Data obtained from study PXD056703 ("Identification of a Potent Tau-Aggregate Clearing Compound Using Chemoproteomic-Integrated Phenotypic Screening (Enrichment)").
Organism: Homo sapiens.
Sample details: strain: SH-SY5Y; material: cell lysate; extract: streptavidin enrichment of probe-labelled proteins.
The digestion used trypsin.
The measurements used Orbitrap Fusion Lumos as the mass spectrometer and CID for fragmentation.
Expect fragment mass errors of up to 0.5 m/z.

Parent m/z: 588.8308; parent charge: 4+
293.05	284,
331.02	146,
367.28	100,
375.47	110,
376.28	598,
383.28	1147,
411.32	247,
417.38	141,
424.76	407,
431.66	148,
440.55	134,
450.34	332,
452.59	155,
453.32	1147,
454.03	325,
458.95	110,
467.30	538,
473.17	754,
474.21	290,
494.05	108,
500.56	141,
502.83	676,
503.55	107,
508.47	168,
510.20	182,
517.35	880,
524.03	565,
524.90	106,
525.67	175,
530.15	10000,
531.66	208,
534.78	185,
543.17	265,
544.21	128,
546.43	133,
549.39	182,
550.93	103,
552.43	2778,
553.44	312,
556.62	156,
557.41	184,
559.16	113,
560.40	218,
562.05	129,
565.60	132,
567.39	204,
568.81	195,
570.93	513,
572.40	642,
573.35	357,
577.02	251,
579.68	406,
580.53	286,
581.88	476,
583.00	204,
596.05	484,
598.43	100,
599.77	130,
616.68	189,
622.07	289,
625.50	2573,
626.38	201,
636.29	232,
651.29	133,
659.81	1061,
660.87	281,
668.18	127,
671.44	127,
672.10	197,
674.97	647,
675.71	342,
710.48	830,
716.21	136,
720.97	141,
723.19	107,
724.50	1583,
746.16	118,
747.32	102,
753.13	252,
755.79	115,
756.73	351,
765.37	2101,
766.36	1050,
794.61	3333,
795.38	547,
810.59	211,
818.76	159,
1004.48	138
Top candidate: DK(+229.16)YEPAAVSEQGDK(+229.16)K(+229.16) (near certain)
PTMs: a TMT 6/10/11-plex tag on K2, a TMT 6/10/11-plex tag on K14 and a TMT 6/10/11-plex tag on K15
Calculated monoisotopic mass: 2351.2941 Da
Error: -0.0 ppm
Intensity explained: 67%
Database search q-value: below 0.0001
Measured neutral mass: 2351.294 Da
Stretches of unproven order: D1-K2, P5-A6, S9-E10, G12-D13
Assignments: y1 at 376.28, b4++ at 383.28, y4++ at 453.32, b2 at 473.17, b2 isotope at 474.21, b7++ at 502.83, y5++ at 517.35, y11+++ at 530.15, b8++ at 552.43, y7++ at 625.50, b3 at 636.29, b14+++ at 659.81, y8++ at 674.97, y9++ at 710.48, b11++ at 724.50, b4 at 765.37, b4 isotope at 766.36, y11++ at 794.61, b13++ at 810.59